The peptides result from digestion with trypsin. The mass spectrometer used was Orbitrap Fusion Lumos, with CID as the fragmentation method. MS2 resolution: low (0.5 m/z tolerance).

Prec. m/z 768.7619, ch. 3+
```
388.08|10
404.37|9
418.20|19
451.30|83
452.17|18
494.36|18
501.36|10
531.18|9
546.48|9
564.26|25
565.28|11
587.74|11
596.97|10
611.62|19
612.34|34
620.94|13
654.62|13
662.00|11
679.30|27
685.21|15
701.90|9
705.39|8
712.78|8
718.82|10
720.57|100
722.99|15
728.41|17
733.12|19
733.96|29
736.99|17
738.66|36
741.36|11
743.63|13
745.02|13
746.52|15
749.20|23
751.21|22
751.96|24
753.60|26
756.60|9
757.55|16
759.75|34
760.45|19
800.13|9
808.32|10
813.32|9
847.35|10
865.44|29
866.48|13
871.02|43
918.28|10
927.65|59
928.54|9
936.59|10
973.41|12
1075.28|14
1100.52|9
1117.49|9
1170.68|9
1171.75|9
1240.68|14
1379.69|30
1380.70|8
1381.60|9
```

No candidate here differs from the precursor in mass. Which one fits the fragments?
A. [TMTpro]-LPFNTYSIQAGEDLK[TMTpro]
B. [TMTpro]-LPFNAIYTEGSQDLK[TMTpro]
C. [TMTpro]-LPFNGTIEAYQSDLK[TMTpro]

A fits best. The b and y ion matches total 10 for A, 7 for B and 6 for C.

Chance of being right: 99%
Explained peaks: 451.30 = y1; 679.30 = y3; 808.32 = y4; 865.44 = y5; 936.59 = y6; 418.20 = b1; 1240.68 = b8; 620.94 = b8^2; 720.57 = b10^2; 749.20 = b11^2; 871.02 = b13^2; 927.65 = b14^2; 847.35 = y5-18; 564.26 = y2 or b7^2; 452.17 = y1 iso1; 866.48 = y5 iso1